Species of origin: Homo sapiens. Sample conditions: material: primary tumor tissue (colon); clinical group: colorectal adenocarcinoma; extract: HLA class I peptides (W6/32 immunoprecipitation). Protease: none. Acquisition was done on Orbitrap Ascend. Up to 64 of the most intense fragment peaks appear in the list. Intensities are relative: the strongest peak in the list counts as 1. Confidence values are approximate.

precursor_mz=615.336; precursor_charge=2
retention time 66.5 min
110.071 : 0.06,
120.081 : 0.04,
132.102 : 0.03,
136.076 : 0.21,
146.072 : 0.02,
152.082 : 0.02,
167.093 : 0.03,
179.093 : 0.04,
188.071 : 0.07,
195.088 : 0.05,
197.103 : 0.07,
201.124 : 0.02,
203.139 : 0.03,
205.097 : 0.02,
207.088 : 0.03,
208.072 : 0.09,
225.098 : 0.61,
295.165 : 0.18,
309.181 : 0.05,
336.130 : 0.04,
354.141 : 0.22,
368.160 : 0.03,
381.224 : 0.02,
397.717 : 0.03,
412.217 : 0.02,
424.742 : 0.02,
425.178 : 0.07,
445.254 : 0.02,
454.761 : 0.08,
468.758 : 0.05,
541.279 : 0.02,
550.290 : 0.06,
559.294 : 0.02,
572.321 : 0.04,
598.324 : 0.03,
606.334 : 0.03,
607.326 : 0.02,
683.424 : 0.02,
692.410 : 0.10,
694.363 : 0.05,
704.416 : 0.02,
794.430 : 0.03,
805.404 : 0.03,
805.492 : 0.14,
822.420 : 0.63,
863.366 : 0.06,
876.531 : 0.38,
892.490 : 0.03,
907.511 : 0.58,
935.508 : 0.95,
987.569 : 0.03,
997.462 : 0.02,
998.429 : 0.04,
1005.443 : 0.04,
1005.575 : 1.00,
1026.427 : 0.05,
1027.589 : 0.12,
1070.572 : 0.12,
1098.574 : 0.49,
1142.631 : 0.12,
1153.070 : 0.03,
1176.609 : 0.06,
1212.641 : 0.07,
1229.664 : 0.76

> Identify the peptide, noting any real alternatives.
SHEALRQIYL
Certainty: 0.99

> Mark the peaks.
y8 = 1005.575, b8 = 935.508, p = 1229.664, b7 = 822.420, b2 = 225.098, a8 = 907.511, b9 = 1098.574, y7 = 876.531, b3 = 354.141, imm Y = 136.076, y2 = 295.165, y6 = 805.492, y9 = 1142.631, a9 = 1070.572, y5 = 692.410, a2 = 197.103, b4 = 425.178, imm H = 110.071, b6 = 694.363, b3-H2O = 336.130, p-H2O^2 = 606.334, y8-H2O = 987.569, a7 = 794.430, b2-H2O = 207.088, y1 = 132.102, b9-NH3^2 = 541.279

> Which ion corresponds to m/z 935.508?
The identity of the m/z 935.508 peak is b8: the first 8 residues (SHEALRQI), charge 1+.

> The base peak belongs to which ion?
The ion observed at m/z 1005.575 is y8. It represents the last 8 residues (EALRQIYL), charge 1+.

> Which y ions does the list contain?
y1, y2, y5, y6, y7, y8 and y9.